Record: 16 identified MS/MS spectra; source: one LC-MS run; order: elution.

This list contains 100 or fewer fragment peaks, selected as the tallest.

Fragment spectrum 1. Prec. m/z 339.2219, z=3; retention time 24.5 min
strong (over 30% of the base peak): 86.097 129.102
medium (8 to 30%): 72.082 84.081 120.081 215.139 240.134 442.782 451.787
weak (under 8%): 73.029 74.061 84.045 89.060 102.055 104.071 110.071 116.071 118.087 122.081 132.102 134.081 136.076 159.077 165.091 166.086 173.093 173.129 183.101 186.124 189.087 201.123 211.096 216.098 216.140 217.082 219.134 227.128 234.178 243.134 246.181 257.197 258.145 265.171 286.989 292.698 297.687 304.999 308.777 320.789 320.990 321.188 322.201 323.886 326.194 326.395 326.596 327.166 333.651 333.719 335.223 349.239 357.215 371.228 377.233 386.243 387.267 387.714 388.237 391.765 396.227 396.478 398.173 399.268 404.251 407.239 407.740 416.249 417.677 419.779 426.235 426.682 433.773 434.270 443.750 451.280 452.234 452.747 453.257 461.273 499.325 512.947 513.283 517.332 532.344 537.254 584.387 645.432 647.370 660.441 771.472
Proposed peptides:
#1 LEKKIGKSI, very strong, 99%
Share of listed intensity explained: 49%
Bond coverage: 8 of 8
Taxon: Homo sapiens
Fragment assignments:
m/z 84.045: immonium E-H2O
m/z 84.081: immonium K-NH3
m/z 86.097: immonium L/I
m/z 102.055: immonium E
m/z 132.102: y1
m/z 186.124: int GK
m/z 201.123: y2-H2O
m/z 215.139: a2
m/z 216.140: a2 iso1
m/z 219.134: y2
m/z 240.134: int EK-H2O
m/z 243.134: b2
m/z 257.197: int KK
m/z 258.145: int EK
m/z 335.223: b6++
m/z 371.228: b3
m/z 386.243: y4-H2O
m/z 387.267: y7++
m/z 399.268: b7++
m/z 404.251: y4
m/z 433.773: b8-H2O++
m/z 434.270: b8-NH3++
m/z 442.782: b8++
m/z 451.787: y8++
m/z 499.325: b4
m/z 517.332: y5
m/z 645.432: y6

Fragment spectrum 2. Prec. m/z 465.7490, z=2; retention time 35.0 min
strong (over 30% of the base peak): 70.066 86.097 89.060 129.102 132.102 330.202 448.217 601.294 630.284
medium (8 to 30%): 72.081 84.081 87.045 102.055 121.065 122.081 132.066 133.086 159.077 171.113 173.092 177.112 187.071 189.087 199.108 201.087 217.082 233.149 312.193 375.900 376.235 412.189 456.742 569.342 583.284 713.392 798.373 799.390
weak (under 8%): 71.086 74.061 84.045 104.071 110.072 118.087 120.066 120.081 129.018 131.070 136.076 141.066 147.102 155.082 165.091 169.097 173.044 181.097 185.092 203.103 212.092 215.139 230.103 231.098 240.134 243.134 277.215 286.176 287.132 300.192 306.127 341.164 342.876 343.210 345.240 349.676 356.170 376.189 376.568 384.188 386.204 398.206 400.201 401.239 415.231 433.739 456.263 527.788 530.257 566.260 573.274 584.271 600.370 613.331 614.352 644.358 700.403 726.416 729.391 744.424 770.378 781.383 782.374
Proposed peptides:
#1 GEKSQAPTL, very strong, 99%
Share of listed intensity explained: 44%
Bond coverage: 5 of 8
Taxon: Homo sapiens
Fragment assignments:
m/z 70.066: immonium P
m/z 74.061: immonium T
m/z 84.045: immonium E-H2O
m/z 84.081: immonium K-NH3
m/z 86.097: immonium L/I
m/z 102.055: immonium E
m/z 132.102: y1
m/z 159.077: a2
m/z 187.071: b2
m/z 215.139: y2-H2O
m/z 233.149: y2
m/z 312.193: y3-H2O
m/z 330.202: y3
m/z 341.164: b7-NH3++
m/z 349.676: b7++
m/z 384.188: b4-H2O
m/z 398.206: int QAPT
m/z 400.201: b8++
m/z 401.239: y4
m/z 415.231: int KSQA
m/z 456.742: parent-H2O++
m/z 530.257: b5
m/z 583.284: b6-H2O
m/z 584.271: b6-NH3
m/z 601.294: b6
m/z 726.416: y7-H2O
m/z 744.424: y7
m/z 781.383: b8-H2O
m/z 782.374: b8-NH3
m/z 799.390: b8

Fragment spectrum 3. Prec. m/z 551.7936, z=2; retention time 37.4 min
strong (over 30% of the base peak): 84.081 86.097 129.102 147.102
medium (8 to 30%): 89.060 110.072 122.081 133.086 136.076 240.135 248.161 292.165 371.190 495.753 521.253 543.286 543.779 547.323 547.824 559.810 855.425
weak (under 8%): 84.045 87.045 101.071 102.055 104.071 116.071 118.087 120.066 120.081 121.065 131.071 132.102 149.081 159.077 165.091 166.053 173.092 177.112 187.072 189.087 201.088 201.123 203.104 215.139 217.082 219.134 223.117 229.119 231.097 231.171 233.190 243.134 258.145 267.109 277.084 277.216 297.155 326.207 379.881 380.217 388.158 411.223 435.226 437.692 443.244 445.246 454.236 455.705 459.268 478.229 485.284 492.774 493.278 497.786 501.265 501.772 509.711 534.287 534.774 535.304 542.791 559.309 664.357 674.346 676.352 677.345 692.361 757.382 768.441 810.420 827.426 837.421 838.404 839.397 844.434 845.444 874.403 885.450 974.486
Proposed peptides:
#1 KEGYTIYKT, very strong, 99%
Share of listed intensity explained: 24%
Bond coverage: 6 of 8
Taxon: Homo sapiens
Fragment assignments:
m/z 84.045: immonium E-H2O
m/z 84.081: immonium K-NH3
m/z 86.097: immonium L/I
m/z 102.055: y1-H2O
m/z 120.066: y1
m/z 136.076: immonium Y
m/z 240.135: b2-H2O
m/z 248.161: y2
m/z 258.145: b2
m/z 297.155: b3-H2O
m/z 411.223: y3
m/z 478.229: b4
m/z 542.791: parent-H2O++
m/z 543.286: parent-NH3++
m/z 674.346: b6-H2O
m/z 692.361: b6
m/z 827.426: y7-H2O
m/z 837.421: b7-H2O
m/z 838.404: b7-NH3
m/z 845.444: y7
m/z 855.425: b7
m/z 974.486: y8

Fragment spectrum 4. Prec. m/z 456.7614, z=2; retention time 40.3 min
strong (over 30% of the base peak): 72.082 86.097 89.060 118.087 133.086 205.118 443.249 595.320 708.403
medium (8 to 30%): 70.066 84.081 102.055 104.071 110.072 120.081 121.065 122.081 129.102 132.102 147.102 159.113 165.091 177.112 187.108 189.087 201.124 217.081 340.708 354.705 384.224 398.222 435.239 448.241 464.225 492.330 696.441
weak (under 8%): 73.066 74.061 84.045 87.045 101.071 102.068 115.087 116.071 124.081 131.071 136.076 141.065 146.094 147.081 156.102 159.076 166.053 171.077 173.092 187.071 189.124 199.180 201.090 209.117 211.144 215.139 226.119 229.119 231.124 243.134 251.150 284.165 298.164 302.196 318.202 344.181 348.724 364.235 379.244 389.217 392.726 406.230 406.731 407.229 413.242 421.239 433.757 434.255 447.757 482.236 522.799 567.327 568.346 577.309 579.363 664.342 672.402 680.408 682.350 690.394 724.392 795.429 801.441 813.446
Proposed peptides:
#1 SEKHLISV, very strong, 99%
Share of listed intensity explained: 52%
Bond coverage: 7 of 7
Taxon: Homo sapiens
Fragment assignments:
m/z 72.082: immonium V
m/z 84.045: immonium E-H2O
m/z 84.081: immonium K-NH3
m/z 86.097: immonium L/I
m/z 102.055: immonium E
m/z 110.072: immonium H
m/z 118.087: y1
m/z 187.108: y2-H2O
m/z 189.087: a2
m/z 201.124: int IS
m/z 205.118: y2
m/z 217.081: b2
m/z 251.150: int HL
m/z 298.164: b5++
m/z 318.202: y3
m/z 348.724: y6++
m/z 354.705: b6++
m/z 364.235: int HLI
m/z 379.244: int KHL
m/z 389.217: b7-H2O++
m/z 398.222: b7++
m/z 413.242: y7++
m/z 447.757: parent-H2O++
m/z 464.225: b4-H2O
m/z 482.236: b4
m/z 492.330: int KHLI
m/z 567.327: a5
m/z 568.346: y5
m/z 577.309: b5-H2O
m/z 595.320: b5
m/z 680.408: a6
m/z 690.394: b6-H2O
m/z 696.441: y6
m/z 708.403: b6
m/z 795.429: b7

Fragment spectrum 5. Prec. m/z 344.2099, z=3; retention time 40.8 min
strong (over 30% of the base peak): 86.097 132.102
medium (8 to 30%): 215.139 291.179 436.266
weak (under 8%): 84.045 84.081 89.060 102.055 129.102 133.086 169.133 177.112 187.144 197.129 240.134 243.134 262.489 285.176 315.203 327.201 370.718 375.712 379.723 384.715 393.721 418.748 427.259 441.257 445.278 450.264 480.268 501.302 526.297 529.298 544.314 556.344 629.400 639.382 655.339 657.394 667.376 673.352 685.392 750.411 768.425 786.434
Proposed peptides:
#1 LEKGKETLL, very strong, 98%
Share of listed intensity explained: 69%
Bond coverage: 5 of 8
Taxon: Homo sapiens
Fragment assignments:
m/z 84.045: immonium E-H2O
m/z 84.081: immonium K-NH3
m/z 86.097: immonium L/I
m/z 102.055: immonium E
m/z 132.102: y1
m/z 177.112: b3-H2O++
m/z 215.139: a2
m/z 243.134: b2
m/z 384.715: b7-H2O++
m/z 393.721: b7++
m/z 441.257: b8-H2O++
m/z 450.264: b8++
m/z 556.344: b5
m/z 657.394: a6
m/z 667.376: b6-H2O
m/z 685.392: b6
m/z 768.425: b7-H2O
m/z 786.434: b7

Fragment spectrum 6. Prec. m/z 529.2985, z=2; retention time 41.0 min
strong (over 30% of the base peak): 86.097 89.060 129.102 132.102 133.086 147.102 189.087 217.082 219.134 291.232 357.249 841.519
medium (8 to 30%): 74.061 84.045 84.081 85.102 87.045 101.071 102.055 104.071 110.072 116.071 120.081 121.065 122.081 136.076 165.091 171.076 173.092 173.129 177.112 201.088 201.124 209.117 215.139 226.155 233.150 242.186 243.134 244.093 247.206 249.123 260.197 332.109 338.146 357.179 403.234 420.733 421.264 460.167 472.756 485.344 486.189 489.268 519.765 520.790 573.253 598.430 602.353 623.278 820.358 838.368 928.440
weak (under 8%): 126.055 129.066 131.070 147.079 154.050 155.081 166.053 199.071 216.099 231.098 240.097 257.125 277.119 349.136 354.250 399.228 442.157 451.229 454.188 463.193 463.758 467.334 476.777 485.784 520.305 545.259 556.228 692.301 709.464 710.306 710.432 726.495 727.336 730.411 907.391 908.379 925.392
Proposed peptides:
#1 SEDQLKPKL, very strong, 99%
Share of listed intensity explained: 40%
Bond coverage: 8 of 8
Taxon: Homo sapiens
Fragment assignments:
m/z 84.045: immonium E-H2O
m/z 84.081: immonium K-NH3
m/z 86.097: immonium L/I
m/z 101.071: immonium Q
m/z 102.055: immonium E
m/z 132.102: y1
m/z 189.087: a2
m/z 199.071: b2-H2O
m/z 217.082: b2
m/z 242.186: y2-H2O
m/z 260.197: y2
m/z 332.109: b3
m/z 354.250: int KPK
m/z 357.179: int DQL
m/z 357.249: y3
m/z 421.264: y7++
m/z 442.157: b4-H2O
m/z 460.167: b4
m/z 463.758: b8++
m/z 467.334: y4-H2O
m/z 476.777: y8-H2O++
m/z 485.344: y4
m/z 485.784: y8++
m/z 520.790: parent-NH3++
m/z 545.259: a5
m/z 556.228: b5-NH3
m/z 573.253: b5
m/z 598.430: y5
m/z 709.464: y6-NH3
m/z 726.495: y6
m/z 841.519: y7

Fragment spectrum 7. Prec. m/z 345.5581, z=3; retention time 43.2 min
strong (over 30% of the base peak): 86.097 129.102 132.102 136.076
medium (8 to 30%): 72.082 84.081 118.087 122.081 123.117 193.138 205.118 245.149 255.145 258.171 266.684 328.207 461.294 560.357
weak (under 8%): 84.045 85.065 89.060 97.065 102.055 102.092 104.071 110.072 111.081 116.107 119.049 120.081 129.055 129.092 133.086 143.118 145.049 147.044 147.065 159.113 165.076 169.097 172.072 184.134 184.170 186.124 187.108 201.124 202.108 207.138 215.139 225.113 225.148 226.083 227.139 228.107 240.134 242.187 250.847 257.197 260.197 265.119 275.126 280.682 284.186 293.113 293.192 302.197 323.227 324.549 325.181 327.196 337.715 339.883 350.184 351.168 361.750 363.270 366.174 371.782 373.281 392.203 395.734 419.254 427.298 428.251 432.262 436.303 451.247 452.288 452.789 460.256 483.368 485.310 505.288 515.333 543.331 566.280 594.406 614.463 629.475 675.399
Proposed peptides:
#1 YEKKLLKL, very strong, 99%
Share of listed intensity explained: 37%
Bond coverage: 6 of 7
Taxon: Homo sapiens
Fragment assignments:
m/z 84.045: immonium E-H2O
m/z 84.081: immonium K-NH3
m/z 86.097: immonium L/I
m/z 102.055: immonium E
m/z 132.102: y1
m/z 136.076: immonium Y
m/z 242.187: y2-H2O
m/z 260.197: y2
m/z 265.119: a2
m/z 293.113: b2
m/z 339.883: parent-NH3+++
m/z 363.270: y6-NH3++
m/z 371.782: y6++
m/z 373.281: y3
m/z 427.298: y7-H2O++
m/z 436.303: y7++
m/z 452.288: b7++
m/z 483.368: int KKLL
m/z 614.463: y5

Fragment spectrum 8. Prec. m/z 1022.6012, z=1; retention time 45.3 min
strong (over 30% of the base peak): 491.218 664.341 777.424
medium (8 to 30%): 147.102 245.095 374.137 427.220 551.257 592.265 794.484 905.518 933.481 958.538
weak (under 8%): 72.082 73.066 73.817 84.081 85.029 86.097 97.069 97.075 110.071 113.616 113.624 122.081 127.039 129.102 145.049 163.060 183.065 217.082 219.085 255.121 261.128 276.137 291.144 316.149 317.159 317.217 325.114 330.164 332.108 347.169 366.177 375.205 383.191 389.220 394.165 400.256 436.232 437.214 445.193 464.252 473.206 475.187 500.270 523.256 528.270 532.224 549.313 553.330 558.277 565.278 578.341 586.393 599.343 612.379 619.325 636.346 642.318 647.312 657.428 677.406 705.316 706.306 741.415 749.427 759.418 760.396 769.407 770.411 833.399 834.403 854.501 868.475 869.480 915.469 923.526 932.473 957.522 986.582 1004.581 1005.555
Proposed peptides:
#1 VEHANIIKV, very strong, 99%
Share of listed intensity explained: 32%
Bond coverage: 8 of 8
Taxon: Homo sapiens
Fragment assignments:
m/z 72.082: immonium V
m/z 84.081: immonium K-NH3
m/z 86.097: immonium L/I
m/z 110.071: immonium H
m/z 366.177: b3
m/z 436.232: int HANI
m/z 437.214: b4
m/z 551.257: b5
m/z 586.393: y5
m/z 636.346: a6
m/z 647.312: b6-NH3
m/z 657.428: y6
m/z 664.341: b6
m/z 749.427: a7
m/z 759.418: b7-H2O
m/z 760.396: b7-NH3
m/z 777.424: b7
m/z 794.484: y7
m/z 905.518: b8
m/z 923.526: y8
m/z 1004.581: parent-H2O

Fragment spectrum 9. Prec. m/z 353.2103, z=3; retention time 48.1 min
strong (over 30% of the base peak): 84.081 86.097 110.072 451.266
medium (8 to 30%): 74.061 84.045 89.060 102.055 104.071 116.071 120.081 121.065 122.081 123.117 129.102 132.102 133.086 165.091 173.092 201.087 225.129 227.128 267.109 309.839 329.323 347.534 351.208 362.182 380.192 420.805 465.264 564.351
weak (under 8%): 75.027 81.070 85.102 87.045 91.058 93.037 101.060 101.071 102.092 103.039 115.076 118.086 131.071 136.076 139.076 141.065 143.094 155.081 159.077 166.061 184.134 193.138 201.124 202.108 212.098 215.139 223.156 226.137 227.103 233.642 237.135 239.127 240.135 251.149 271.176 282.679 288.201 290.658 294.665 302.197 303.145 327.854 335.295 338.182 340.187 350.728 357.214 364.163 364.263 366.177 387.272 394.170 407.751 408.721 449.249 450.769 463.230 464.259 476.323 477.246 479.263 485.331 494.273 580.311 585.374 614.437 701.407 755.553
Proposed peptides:
#1 KDIHIYRL, very strong, 99%
Share of listed intensity explained: 48%
Bond coverage: 7 of 7
Taxon: Homo sapiens
Fragment assignments:
m/z 84.081: immonium K-NH3
m/z 86.097: immonium L/I
m/z 110.072: immonium H
m/z 132.102: y1
m/z 136.076: immonium Y
m/z 226.137: y3++
m/z 227.103: b2-NH3
m/z 239.127: b4-NH3++
m/z 271.176: y2-NH3
m/z 282.679: y4++
m/z 288.201: y2
m/z 340.187: b3-NH3
m/z 347.534: parent-NH3+++
m/z 351.208: y5++
m/z 357.214: b3
m/z 366.177: int DIH
m/z 407.751: y6++
m/z 451.266: y3
m/z 465.264: y7++
m/z 477.246: b4-NH3
m/z 479.263: int DIHI
m/z 494.273: b4
m/z 564.351: y4
m/z 701.407: y5

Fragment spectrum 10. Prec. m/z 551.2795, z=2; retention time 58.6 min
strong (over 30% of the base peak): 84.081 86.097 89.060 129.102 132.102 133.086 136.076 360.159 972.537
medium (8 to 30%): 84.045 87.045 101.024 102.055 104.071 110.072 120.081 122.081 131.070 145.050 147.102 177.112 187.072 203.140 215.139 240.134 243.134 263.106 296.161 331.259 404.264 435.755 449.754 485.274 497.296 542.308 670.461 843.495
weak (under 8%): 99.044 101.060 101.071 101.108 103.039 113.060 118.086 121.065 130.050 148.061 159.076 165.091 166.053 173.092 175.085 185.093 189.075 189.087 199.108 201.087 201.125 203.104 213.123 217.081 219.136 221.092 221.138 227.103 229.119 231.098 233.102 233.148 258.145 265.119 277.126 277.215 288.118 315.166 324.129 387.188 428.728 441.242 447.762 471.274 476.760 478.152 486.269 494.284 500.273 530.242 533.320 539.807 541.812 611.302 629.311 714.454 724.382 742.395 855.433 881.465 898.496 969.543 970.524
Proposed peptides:
#1 LETGEVIPPM(+15.99), very strong, 99%
Share of listed intensity explained: 24%
Bond coverage: 6 of 9
Taxon: Homo sapiens
Fragment assignments:
m/z 84.045: immonium E-H2O
m/z 86.097: immonium L/I
m/z 102.055: immonium E
m/z 166.053: y1
m/z 199.108: y2-CH4SO
m/z 215.139: a2
m/z 243.134: b2
m/z 263.106: y2
m/z 288.118: int ETG
m/z 296.161: y3-CH4SO
m/z 360.159: y3
m/z 530.242: b5
m/z 611.302: b6-H2O
m/z 629.311: b6
m/z 724.382: b7-H2O
m/z 742.395: b7
Probable co-eluting peptide: KEEERLIAL/2 at m/z 550.82, with y1 132.102, y2 203.140, b2 258.145, b3 387.188, y6 714.454, y7 843.495, b7 898.496, y8 972.537

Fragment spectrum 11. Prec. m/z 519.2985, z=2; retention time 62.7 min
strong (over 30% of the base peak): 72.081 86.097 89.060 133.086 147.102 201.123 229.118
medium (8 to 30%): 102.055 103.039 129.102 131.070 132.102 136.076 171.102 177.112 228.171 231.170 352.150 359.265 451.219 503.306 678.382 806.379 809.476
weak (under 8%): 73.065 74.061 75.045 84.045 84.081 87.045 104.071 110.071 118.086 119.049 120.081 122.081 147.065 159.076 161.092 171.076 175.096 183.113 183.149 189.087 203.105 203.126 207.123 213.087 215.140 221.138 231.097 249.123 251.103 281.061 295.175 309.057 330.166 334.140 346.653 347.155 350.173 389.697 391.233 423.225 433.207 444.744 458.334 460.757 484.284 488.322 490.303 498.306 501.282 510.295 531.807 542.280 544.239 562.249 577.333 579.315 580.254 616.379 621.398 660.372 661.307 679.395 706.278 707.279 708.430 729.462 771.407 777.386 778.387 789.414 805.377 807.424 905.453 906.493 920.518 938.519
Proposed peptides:
#1 VETSYVKVL, very strong, 99%
Share of listed intensity explained: 53%
Bond coverage: 8 of 8
Fragment assignments:
m/z 72.081: immonium V
m/z 74.061: immonium T
m/z 84.045: immonium E-H2O
m/z 84.081: immonium K-NH3
m/z 86.097: immonium L/I
m/z 102.055: immonium E
m/z 132.102: y1
m/z 136.076: immonium Y
m/z 161.092: int TS-CO
m/z 171.076: int TS-H2O
m/z 189.087: int TS
m/z 201.123: a2
m/z 213.087: int ET-H2O
m/z 228.171: int VK
m/z 229.118: b2
m/z 231.097: int ET
m/z 231.170: y2
m/z 251.103: int SY
m/z 330.166: b3
m/z 334.140: int TSY-H2O
m/z 350.173: int SYV
m/z 352.150: int TSY
m/z 359.265: y3
m/z 391.233: int YVK
m/z 444.744: b8-H2O++
m/z 451.219: int TSYV
m/z 458.334: y4
m/z 460.757: y8-H2O++
m/z 490.303: int YVKV
m/z 510.295: parent-H2O++
m/z 562.249: b5-H2O
m/z 621.398: y5
m/z 708.430: y6
m/z 789.414: b7-H2O
m/z 807.424: b7
m/z 809.476: y7
m/z 906.493: b8
m/z 938.519: y8

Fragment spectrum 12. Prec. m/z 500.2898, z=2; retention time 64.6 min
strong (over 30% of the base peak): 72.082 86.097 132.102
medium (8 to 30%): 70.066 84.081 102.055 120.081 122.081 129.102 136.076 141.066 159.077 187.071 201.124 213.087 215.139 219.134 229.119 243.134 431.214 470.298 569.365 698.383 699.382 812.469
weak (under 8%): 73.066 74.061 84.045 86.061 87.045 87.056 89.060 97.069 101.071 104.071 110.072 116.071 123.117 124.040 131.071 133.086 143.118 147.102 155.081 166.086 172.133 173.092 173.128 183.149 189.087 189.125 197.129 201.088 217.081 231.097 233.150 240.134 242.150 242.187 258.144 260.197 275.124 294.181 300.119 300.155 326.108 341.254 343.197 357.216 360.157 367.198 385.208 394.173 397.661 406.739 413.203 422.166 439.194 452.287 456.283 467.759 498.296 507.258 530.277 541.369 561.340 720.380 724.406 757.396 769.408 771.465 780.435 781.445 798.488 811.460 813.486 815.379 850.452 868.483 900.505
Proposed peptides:
#1 VEKLVPDSL, very strong, 99%
Share of listed intensity explained: 51%
Bond coverage: 7 of 8
Taxon: Homo sapiens
Fragment assignments:
m/z 70.066: immonium P
m/z 72.082: immonium V
m/z 84.045: immonium E-H2O
m/z 84.081: immonium K-NH3
m/z 86.097: immonium L/I
m/z 102.055: immonium E
m/z 132.102: y1
m/z 197.129: int VP
m/z 201.124: a2
m/z 213.087: int PD
m/z 219.134: y2
m/z 229.119: b2
m/z 240.134: int EK-H2O
m/z 242.187: int KL
m/z 258.144: int EK
m/z 300.119: int PDS
m/z 341.254: int KLV
m/z 357.216: b3
m/z 413.203: y4-H2O
m/z 431.214: y4
m/z 452.287: b4-H2O
m/z 470.298: b4
m/z 530.277: y5
m/z 541.369: a5
m/z 569.365: b5
m/z 771.465: y7
m/z 781.445: b7
m/z 868.483: b8
m/z 900.505: y8

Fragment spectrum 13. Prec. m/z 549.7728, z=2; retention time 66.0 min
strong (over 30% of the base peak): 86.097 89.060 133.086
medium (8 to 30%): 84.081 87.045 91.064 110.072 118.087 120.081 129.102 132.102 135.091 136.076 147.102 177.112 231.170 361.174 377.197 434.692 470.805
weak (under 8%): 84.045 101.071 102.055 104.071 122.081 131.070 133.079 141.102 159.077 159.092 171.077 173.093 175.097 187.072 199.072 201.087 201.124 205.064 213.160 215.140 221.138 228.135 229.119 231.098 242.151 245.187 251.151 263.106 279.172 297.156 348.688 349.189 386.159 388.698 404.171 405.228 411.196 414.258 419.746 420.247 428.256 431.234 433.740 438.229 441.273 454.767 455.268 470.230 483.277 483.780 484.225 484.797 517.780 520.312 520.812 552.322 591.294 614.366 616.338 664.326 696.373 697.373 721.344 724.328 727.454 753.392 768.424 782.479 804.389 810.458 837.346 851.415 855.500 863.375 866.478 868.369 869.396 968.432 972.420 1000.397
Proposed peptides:
#1 HEHIFGM(+15.99)VL, strong, 95%
Share of listed intensity explained: 23%
Bond coverage: 5 of 8
Taxon: Homo sapiens
Fragment assignments:
m/z 84.045: immonium E-H2O
m/z 86.097: immonium L/I
m/z 102.055: immonium E
m/z 110.072: immonium H
m/z 120.081: immonium F
m/z 132.102: y1
m/z 213.160: y2-H2O
m/z 231.170: y2
m/z 361.174: b6++
m/z 386.159: b3-H2O
m/z 404.171: b3
m/z 434.692: b7++
m/z 484.225: b8++
m/z 664.326: b5
m/z 721.344: b6
m/z 868.369: b7

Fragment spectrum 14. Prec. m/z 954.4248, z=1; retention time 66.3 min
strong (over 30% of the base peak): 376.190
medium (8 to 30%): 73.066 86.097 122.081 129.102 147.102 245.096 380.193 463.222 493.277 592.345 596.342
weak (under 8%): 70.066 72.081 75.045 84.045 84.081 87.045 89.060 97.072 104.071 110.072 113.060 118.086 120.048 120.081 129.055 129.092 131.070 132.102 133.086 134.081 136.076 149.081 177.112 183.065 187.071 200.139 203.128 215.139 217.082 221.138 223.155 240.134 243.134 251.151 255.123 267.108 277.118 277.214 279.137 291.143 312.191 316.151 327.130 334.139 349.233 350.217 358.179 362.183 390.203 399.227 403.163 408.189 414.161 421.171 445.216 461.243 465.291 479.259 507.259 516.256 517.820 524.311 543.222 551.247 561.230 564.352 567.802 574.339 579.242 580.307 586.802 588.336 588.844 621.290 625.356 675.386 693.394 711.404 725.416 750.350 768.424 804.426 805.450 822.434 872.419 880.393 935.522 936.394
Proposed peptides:
#1 GEFSASPM(+15.99)L, very strong, 99%
Share of listed intensity explained: 35%
Bond coverage: 7 of 8
Taxon: Homo sapiens
Fragment assignments:
m/z 70.066: immonium P
m/z 84.045: immonium E-H2O
m/z 86.097: immonium L/I
m/z 120.081: immonium F
m/z 132.102: y1
m/z 187.071: b2
m/z 215.139: y2-CH4SO
m/z 279.137: y2
m/z 312.191: y3-CH4SO
m/z 334.139: b3
m/z 358.179: y3-H2O
m/z 376.190: y3
m/z 399.227: y4-CH4SO
m/z 403.163: b4-H2O
m/z 421.171: b4
m/z 445.216: y4-H2O
m/z 463.222: y4
m/z 551.247: a6
m/z 561.230: b6-H2O
m/z 579.242: b6
m/z 621.290: y6
m/z 750.350: y7-H2O

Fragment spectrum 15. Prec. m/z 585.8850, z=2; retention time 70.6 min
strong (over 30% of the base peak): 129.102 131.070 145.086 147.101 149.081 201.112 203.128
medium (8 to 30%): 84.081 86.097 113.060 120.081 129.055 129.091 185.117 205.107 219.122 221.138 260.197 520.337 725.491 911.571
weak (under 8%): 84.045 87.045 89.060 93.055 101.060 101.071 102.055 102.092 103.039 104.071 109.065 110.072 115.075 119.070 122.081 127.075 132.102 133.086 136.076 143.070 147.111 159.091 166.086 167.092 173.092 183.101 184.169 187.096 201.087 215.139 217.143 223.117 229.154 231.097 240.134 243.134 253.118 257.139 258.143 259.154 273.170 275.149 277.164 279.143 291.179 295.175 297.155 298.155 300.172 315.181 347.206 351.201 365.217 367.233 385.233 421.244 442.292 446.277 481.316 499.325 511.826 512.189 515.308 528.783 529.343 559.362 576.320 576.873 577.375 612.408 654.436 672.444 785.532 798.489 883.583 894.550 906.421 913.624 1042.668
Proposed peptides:
#1 KEKLIIWKI, very strong, 99%
Share of listed intensity explained: 18%
Bond coverage: 8 of 8
Taxon: Homo sapiens
Fragment assignments:
m/z 84.045: immonium E-H2O
m/z 84.081: immonium K-NH3
m/z 86.097: immonium L/I
m/z 102.055: immonium E
m/z 132.102: y1
m/z 159.091: immonium W
m/z 240.134: b2-H2O
m/z 258.143: b2
m/z 260.197: y2
m/z 446.277: y3
m/z 481.316: b4-H2O
m/z 499.325: b4
m/z 511.826: b8-NH3++
m/z 520.337: b8++
m/z 559.362: y4
m/z 576.873: parent-H2O++
m/z 577.375: parent-NH3++
m/z 612.408: b5
m/z 672.444: y5
m/z 725.491: b6
m/z 785.532: y6
m/z 883.583: a7
m/z 894.550: b7-NH3
m/z 911.571: b7
m/z 913.624: y7
m/z 1042.668: y8

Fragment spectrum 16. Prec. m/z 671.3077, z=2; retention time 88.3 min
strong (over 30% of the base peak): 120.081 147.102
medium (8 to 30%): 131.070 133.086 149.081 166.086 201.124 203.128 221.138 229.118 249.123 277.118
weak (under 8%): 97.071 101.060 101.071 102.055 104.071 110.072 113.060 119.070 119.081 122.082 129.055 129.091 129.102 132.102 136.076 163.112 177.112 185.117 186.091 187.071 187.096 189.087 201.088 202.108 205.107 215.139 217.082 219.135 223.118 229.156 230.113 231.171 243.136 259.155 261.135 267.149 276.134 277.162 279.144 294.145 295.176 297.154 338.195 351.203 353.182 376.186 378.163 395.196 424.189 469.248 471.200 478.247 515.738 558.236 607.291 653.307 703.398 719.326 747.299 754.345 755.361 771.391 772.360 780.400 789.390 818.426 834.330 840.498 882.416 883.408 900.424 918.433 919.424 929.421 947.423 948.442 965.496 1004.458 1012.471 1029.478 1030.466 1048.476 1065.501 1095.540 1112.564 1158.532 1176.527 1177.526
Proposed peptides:
#1 FEFEGHSLTQF, very strong, 99%
Share of listed intensity explained: 30%
Bond coverage: 8 of 10
Taxon: Homo sapiens
Fragment assignments:
m/z 101.071: immonium Q
m/z 102.055: immonium E
m/z 110.072: immonium H
m/z 120.081: immonium F
m/z 166.086: y1
m/z 249.123: a2
m/z 276.134: y2-H2O
m/z 277.118: b2
m/z 294.145: y2
m/z 378.163: y3-NH3
m/z 395.196: y3
m/z 424.189: b3
m/z 471.200: int FEGH
m/z 515.738: b9-H2O++
m/z 747.299: b6
m/z 771.391: y7-H2O
m/z 772.360: y7-NH3
m/z 789.390: y7
m/z 834.330: b7
m/z 900.424: y8-H2O
m/z 918.433: y8
m/z 919.424: a8
m/z 929.421: b8-H2O
m/z 947.423: b8
m/z 1030.466: b9-H2O
m/z 1048.476: b9
m/z 1065.501: y9
m/z 1158.532: b10-H2O
m/z 1176.527: b10
m/z 1177.526: y10-NH3
Probable co-eluting peptide: VEFFDEKLNSL/2 at m/z 670.84, with y1 132.102, y2 219.135, b2 229.118, b3 376.186, y6 703.398, y7 818.426, y8 965.496, y9 1112.564

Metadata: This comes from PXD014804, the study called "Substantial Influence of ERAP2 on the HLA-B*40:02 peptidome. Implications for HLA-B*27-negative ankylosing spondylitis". The sample is from Homo sapiens. Experimental condition: strain: HMy2.C1R transfected with HLA-B*40:02; material: B lymphoblastoid cells; extract: HLA class I-bound peptides (W6/32 immunoaffinity, acid elution). Proteolytic digestion was not part of the sample preparation. Setup: Q Exactive, HCD.